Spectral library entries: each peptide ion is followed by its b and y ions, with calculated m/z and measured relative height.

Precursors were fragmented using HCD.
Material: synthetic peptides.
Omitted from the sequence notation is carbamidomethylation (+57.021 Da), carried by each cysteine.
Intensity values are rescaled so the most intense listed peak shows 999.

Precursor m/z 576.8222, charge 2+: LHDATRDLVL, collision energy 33
<pre>
132.102 (I=50) "y1"
231.170 (I=40) "y2"
251.150 (I=569) "b2"
366.177 (I=100) "b3"
405.199 (I=320) "b7^2"
437.214 (I=10) "b4"
461.741 (I=210) "b8^2"
511.275 (I=140) "b9^2"
520.280 (I=699) "y9^2"
615.382 (I=20) "y5"
716.430 (I=70) "y6"
787.467 (I=320) "y7"
809.390 (I=80) "b7"
902.494 (I=999) "y8"
922.474 (I=100) "b8"
1021.543 (I=40) "b9"
1039.553 (I=50) "y9"
</pre>

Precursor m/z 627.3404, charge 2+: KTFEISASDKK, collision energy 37
<pre>
147.113 (I=483) "y1"
230.150 (I=193) "b2"
275.208 (I=999) "y2"
377.218 (I=64) "b3"
390.235 (I=97) "y3"
477.267 (I=354) "y4"
506.261 (I=161) "b4"
548.304 (I=226) "y5"
619.345 (I=97) "b5"
635.336 (I=741) "y6"
706.377 (I=32) "b6"
748.420 (I=516) "y7"
777.414 (I=64) "b7"
877.463 (I=354) "y8"
979.473 (I=226) "b9"
1024.531 (I=773) "y9"
1107.568 (I=161) "b10"
1125.579 (I=548) "y10"
</pre>

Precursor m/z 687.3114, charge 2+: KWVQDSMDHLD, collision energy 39
<pre>
247.129 (I=225) "y2"
315.182 (I=300) "b2"
384.188 (I=999) "y3"
414.250 (I=350) "b3"
499.215 (I=250) "y4"
542.309 (I=50) "b4"
564.251 (I=125) "b9^2"
630.255 (I=150) "y5"
657.336 (I=175) "b5"
717.287 (I=225) "y6"
744.367 (I=75) "b6"
832.314 (I=250) "y7"
875.408 (I=75) "b7"
960.373 (I=150) "y8"
990.435 (I=750) "b8"
1059.441 (I=300) "y9"
1127.494 (I=75) "b9"
</pre>

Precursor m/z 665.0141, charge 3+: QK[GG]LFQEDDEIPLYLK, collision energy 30
<pre>
147.113 (I=50) "y1"
260.197 (I=60) "y2"
316.182 (I=20) "b4^2"
317.202 (I=140) "y5^2"
371.204 (I=60) "b2"
380.211 (I=30) "b5^2"
423.260 (I=120) "y3"
444.732 (I=10) "b6^2"
484.288 (I=60) "b3"
502.246 (I=20) "b7^2"
536.344 (I=40) "y4"
559.759 (I=40) "b8^2"
624.281 (I=30) "b9^2"
631.356 (I=60) "b4"
633.397 (I=999) "y5"
746.481 (I=160) "y6"
759.415 (I=60) "b5"
875.524 (I=90) "y7"
888.457 (I=30) "b6"
990.551 (I=120) "y8"
1003.484 (I=20) "b7"
1105.578 (I=100) "y9"
1118.511 (I=10) "b8"
1234.620 (I=50) "y10"
1247.554 (I=50) "b9"
</pre>

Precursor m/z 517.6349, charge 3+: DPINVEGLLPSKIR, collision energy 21
<pre>
213.087 (I=130) "b2"
300.695 (I=298) "y5^2"
326.171 (I=156) "b3"
357.237 (I=52) "y6^2"
440.214 (I=78) "b4"
442.290 (I=91) "y8^2"
503.330 (I=26) "y4"
506.811 (I=285) "y9^2"
539.282 (I=65) "b5"
556.345 (I=234) "y10^2"
600.383 (I=454) "y5"
613.367 (I=999) "y11^2"
668.325 (I=26) "b6"
669.909 (I=480) "y12^2"
713.467 (I=26) "y6"
725.346 (I=52) "b7"
838.430 (I=208) "b8"
951.515 (I=52) "b9"
1012.615 (I=13) "y9"
</pre>

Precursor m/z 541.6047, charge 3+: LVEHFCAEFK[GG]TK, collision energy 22
<pre>
147.113 (I=50) "y1"
213.160 (I=180) "b2"
248.160 (I=90) "y2"
319.187 (I=130) "y4^2"
383.708 (I=70) "y5^2"
393.684 (I=80) "b6^2"
419.227 (I=30) "y6^2"
429.202 (I=100) "b7^2"
479.261 (I=40) "b4"
490.298 (I=210) "y3"
493.724 (I=250) "b8^2"
499.242 (I=50) "y7^2"
567.258 (I=30) "b9^2"
572.776 (I=40) "y8^2"
626.330 (I=30) "b5"
637.367 (I=529) "y4"
641.306 (I=50) "y9^2"
688.327 (I=120) "b10^2"
705.827 (I=999) "y10^2"
738.851 (I=30) "b11^2"
755.361 (I=539) "y11^2"
766.409 (I=180) "y5"
786.360 (I=70) "b6"
837.446 (I=100) "y6"
857.397 (I=140) "b7"
986.440 (I=180) "b8"
997.477 (I=30) "y7"
1133.508 (I=30) "b9"
1144.546 (I=30) "y8"
</pre>

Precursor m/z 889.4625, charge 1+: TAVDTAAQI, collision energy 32
<pre>
173.092 (I=999) "b2"
260.160 (I=250) "y2"
272.160 (I=290) "b3"
331.198 (I=130) "y3"
387.187 (I=699) "b4"
488.235 (I=300) "b5"
559.272 (I=420) "b6"
630.309 (I=360) "b7"
</pre>

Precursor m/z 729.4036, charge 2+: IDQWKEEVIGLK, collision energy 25
<pre>
147.113 (I=360) "y1"
229.118 (I=140) "b2"
260.197 (I=120) "y2"
317.218 (I=529) "y3"
357.177 (I=669) "b3"
430.302 (I=230) "y4"
458.279 (I=20) "y8^2"
514.756 (I=20) "b8^2"
529.371 (I=130) "y5"
543.256 (I=250) "b4"
551.319 (I=100) "y9^2"
599.809 (I=100) "b10^2"
615.348 (I=999) "y10^2"
656.351 (I=40) "b11^2"
658.413 (I=160) "y6"
671.351 (I=50) "b5"
672.862 (I=979) "y11^2"
787.456 (I=599) "y7"
800.394 (I=100) "b6"
915.551 (I=609) "y8"
929.436 (I=110) "b7"
1028.505 (I=150) "b8"
1101.630 (I=480) "y9"
1141.589 (I=220) "b9"
1198.610 (I=210) "b10"
1229.689 (I=50) "y10"
1311.694 (I=150) "b11"
1344.716 (I=30) "y11"
</pre>

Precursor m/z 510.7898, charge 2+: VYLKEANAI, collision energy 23
<pre>
132.102 (I=230) "y1"
203.139 (I=220) "y2"
263.139 (I=519) "b2"
317.182 (I=50) "y3"
376.223 (I=100) "b3"
409.724 (I=70) "b7^2"
445.243 (I=130) "b8^2"
461.256 (I=40) "y8^2"
517.262 (I=30) "y5"
633.361 (I=20) "b5"
645.357 (I=200) "y6"
704.398 (I=80) "b6"
758.441 (I=999) "y7"
818.441 (I=270) "b7"
889.478 (I=330) "b8"
921.504 (I=230) "y8"
</pre>

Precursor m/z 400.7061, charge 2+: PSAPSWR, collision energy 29
<pre>
175.119 (I=110) "y1"
185.092 (I=200) "b2"
256.129 (I=60) "b3"
273.145 (I=80) "y4^2"
361.198 (I=30) "y2"
448.230 (I=50) "y3"
545.283 (I=609) "y4"
616.320 (I=420) "y5"
703.352 (I=999) "y6"
</pre>